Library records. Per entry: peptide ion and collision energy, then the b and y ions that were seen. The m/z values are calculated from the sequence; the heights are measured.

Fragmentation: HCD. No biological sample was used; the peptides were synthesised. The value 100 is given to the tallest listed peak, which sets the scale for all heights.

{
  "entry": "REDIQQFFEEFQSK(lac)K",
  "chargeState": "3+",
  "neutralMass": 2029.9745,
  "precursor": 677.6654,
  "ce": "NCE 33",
  "ions": [[147.1128, 49, "y1"], [321.6639, 26, "b5++"], [347.2289, 22, "y2"], [401.1779, 33, "b3"], [434.2609, 45, "y3"], [459.2274, 9, "b7++"], [484.2402, 9, "y7++"], [514.2620, 60, "b4"], [562.3195, 12, "y4"], [642.3206, 100, "b5"], [709.3879, 37, "y5"], [770.3792, 91, "b6"], [838.4305, 39, "y6"], [917.4476, 41, "b7"], [967.4731, 50, "y7"], [1114.5415, 39, "y8"], [1261.6100, 15, "y9"]]
}

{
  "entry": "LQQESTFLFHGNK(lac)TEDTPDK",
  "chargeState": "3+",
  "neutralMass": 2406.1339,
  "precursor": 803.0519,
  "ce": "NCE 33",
  "ions": [[147.1128, 32, "y1"], [242.1499, 92, "b2"], [262.1397, 22, "y2"], [359.1925, 100, "y3"], [370.2085, 14, "b3"], [460.2402, 60, "y4"], [499.2511, 3, "b4"], [560.2618, 4, "y9++"], [575.2672, 17, "y5"], [657.3021, 33, "y11++"], [704.3098, 14, "y6"], [730.8362, 13, "y12++"], [787.3783, 11, "y13++"], [834.3992, 7, "b7"], [860.9125, 11, "y14++"], [911.4363, 12, "y15++"], [954.9523, 25, "y16++"], [1005.4735, 8, "y8"], [1019.4736, 19, "y17++"], [1083.5029, 18, "y18++"], [1119.5165, 7, "y9"], [1131.0215, 7, "b19++"], [1176.5378, 65, "y10"], [1313.5968, 50, "y11"], [1460.6652, 27, "y12"], [1573.7493, 10, "y13"]]
}

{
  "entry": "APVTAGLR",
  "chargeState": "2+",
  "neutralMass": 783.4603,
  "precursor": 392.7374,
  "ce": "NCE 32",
  "ions": [[169.0972, 49, "b2"], [175.1190, 11, "y1"], [268.1656, 7, "b3"], [288.2030, 1, "y2"], [308.6925, 1, "y6++"], [345.2245, 13, "y3"], [357.2189, 62, "y7++"], [369.2133, 4, "b4"], [416.2616, 25, "y4"], [440.2504, 1, "b5"], [497.2718, 1, "b6"], [517.3093, 100, "y5"], [616.3777, 64, "y6"], [713.4304, 13, "y7"]]
}

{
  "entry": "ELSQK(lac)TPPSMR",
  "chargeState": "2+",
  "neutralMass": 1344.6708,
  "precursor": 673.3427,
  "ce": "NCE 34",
  "ions": [[175.1190, 15, "y1"], [243.1339, 6, "b2"], [294.1521, 4, "y5++"], [306.1594, 2, "y2"], [330.1660, 2, "b3"], [344.6760, 1, "y6++"], [380.1978, 1, "b6++"], [393.1915, 3, "y3"], [444.7340, 1, "y7++"], [458.2245, 2, "b4"], [490.2442, 10, "y4"], [508.7633, 1, "y8++"], [552.2793, 1, "y9++"], [587.2970, 100, "y5"], [658.3406, 2, "b5"], [688.3447, 47, "y6"], [759.3883, 1, "b6"], [888.4608, 32, "y7"], [1016.5193, 8, "y8"], [1103.5514, 20, "y9"]]
}

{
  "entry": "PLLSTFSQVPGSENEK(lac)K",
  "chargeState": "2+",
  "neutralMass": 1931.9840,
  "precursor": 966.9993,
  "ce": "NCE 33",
  "ions": [[147.1128, 6, "y1"], [211.1441, 41, "b2"], [324.2282, 11, "b3"], [347.2289, 9, "y2"], [411.2602, 8, "b4"], [874.4669, 8, "b8"], [960.4633, 100, "y8"], [1059.5317, 12, "y9"], [1274.6223, 13, "y11"], [1421.6907, 7, "y12"], [1609.7704, 10, "y14"]]
}

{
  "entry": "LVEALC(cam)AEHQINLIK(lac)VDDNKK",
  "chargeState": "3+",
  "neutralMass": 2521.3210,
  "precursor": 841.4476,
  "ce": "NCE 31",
  "ions": [[147.1128, 33, "y1"], [213.1598, 79, "b2"], [342.2024, 32, "b3"], [389.2507, 22, "y3"], [413.2395, 29, "b4"], [459.7482, 3, "y7++"], [504.2776, 24, "y4"], [516.2902, 7, "y8++"], [526.3235, 7, "b5"], [619.3046, 29, "y5"], [718.3730, 31, "y6"], [818.9545, 12, "y13++"], [883.4758, 5, "y14++"], [902.9849, 5, "b15++"], [918.4891, 100, "y7"], [1023.4928, 9, "b9"], [1031.5731, 26, "y8"], [1144.6572, 7, "y9"], [1151.5514, 1, "b10"], [1205.1257, 20, "y20++"], [1258.7002, 14, "y10"], [1264.6354, 3, "b11"], [1371.7842, 14, "y11"], [1499.8428, 5, "y12"], [1636.9017, 4, "y13"], [1765.9443, 1, "y14"]]
}

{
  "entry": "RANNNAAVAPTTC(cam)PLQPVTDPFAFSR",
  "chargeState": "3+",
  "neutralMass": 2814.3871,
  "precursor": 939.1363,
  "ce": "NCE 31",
  "ions": [[175.1190, 44, "y1"], [228.1455, 3, "b2"], [262.1510, 5, "y2"], [285.6408, 1, "b5++"], [314.1661, 1, "y5++"], [441.7307, 4, "b9++"], [480.2565, 9, "y4"], [490.2570, 5, "b10++"], [568.7904, 6, "y10++"], [570.2743, 9, "b5"], [591.3047, 5, "b12++"], [671.3201, 2, "b13++"], [689.3617, 8, "y12++"], [712.3485, 31, "b7"], [724.3777, 89, "y6"], [737.8881, 6, "y13++"], [811.4169, 38, "b8"], [817.9034, 7, "y14++"], [839.4046, 82, "y7"], [882.4540, 100, "b9"], [918.9511, 7, "y16++"], [967.4775, 13, "y17++"], [989.0022, 5, "b19++"], [1039.5208, 19, "y9"], [1046.5156, 1, "b20++"], [1080.5544, 18, "b11"], [1095.0420, 2, "b21++"], [1136.5735, 99, "y10"], [1181.6022, 14, "b12"], [1264.6321, 13, "y11"], [1330.1503, 2, "y25++"], [1341.6328, 22, "b13"], [1377.7162, 5, "y12"], [1474.7689, 20, "y13"], [1551.7697, 6, "b15"], [1634.7996, 1, "y14"], [1679.8282, 11, "b16"]]
}